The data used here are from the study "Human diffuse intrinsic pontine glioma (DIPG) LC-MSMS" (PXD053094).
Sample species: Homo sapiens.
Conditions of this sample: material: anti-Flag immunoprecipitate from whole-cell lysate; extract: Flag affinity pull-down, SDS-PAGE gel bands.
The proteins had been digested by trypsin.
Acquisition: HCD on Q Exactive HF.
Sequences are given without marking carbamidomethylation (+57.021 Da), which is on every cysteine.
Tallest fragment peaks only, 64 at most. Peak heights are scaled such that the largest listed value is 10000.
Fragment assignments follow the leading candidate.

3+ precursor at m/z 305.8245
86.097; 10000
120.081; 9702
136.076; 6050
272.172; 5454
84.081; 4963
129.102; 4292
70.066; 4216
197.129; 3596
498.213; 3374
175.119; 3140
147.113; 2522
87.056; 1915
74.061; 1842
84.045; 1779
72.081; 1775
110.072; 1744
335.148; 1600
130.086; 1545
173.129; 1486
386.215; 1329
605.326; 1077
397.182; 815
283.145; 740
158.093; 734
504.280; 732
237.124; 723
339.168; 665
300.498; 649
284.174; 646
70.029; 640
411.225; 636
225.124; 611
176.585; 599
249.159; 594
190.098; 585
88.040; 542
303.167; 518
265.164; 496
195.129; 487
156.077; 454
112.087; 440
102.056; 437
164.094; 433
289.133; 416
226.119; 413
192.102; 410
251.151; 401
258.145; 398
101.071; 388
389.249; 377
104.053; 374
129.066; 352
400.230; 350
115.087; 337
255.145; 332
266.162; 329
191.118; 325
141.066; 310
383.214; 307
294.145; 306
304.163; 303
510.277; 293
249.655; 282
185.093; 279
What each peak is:
147.113: y1
74.061: y1(2+)
389.249: y3
195.129: y3(2+)
504.280: y4
605.326: y5
303.167: y5(2+)
129.102: y1-18
130.086: y1-17
283.145: a2
84.081: imm K-17
87.056: imm N
88.040: imm D
120.081: imm F
136.076: imm Y
Best candidate: FYTDNKK
Estimated confidence: 90%
Modified residues: none
Bonds covered: 4 of 6
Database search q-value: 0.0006
Protein match: Ribosome biogenesis protein WDR12 (WDR12, Q9GZL7)
Neutral mass: 914.452 Da